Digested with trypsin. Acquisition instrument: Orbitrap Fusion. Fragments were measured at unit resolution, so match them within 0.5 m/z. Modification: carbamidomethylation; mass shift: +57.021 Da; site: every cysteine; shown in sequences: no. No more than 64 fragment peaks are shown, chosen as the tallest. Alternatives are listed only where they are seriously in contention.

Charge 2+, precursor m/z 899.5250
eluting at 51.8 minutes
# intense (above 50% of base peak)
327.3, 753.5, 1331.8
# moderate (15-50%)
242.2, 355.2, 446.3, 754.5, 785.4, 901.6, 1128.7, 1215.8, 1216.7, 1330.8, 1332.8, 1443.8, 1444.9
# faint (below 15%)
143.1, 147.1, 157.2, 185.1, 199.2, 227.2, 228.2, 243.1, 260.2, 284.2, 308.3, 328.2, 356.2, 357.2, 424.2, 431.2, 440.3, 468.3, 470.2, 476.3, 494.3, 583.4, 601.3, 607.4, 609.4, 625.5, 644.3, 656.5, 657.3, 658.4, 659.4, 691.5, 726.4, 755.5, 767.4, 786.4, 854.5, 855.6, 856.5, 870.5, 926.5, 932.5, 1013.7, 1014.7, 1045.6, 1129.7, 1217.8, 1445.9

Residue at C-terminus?
Lysine (K).

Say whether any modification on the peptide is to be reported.
No.

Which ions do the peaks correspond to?
753.5 -> y7, 327.3 -> a4, 754.5 -> y7 isotope, 355.2 -> b4, 242.2 -> b3, 1330.8 -> y12, 1443.8 -> y13, 1215.8 -> y11, 1216.7 -> y11 isotope, 785.4 -> b8, 446.3 -> y4, 1128.7 -> y10, 1013.7 -> y9, 1129.7 -> y10 isotope, 356.2 -> b4 isotope, 185.1 -> b2, 656.5 -> y6, 440.3 -> a5, 468.3 -> b5, 767.4 -> b8-H2O, 1045.6 -> b10, 583.4 -> b6, 786.4 -> b8 isotope, 870.5 -> a9, 157.2 -> a2, 147.1 -> y1, 260.2 -> y2

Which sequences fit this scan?
LAGIIDSDIFPPISVIK 99%

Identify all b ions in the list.
b2, b3, b4, b5, b6, b8 and b10.

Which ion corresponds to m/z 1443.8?
m/z 1443.8 corresponds to y13, i.e. the last 13 residues (IDSDIFPPISVIK), charge 1+.

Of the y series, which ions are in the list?
y1, y2, y4, y6, y7, y9, y10, y11, y12 and y13.

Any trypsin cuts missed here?
The peptide contains none.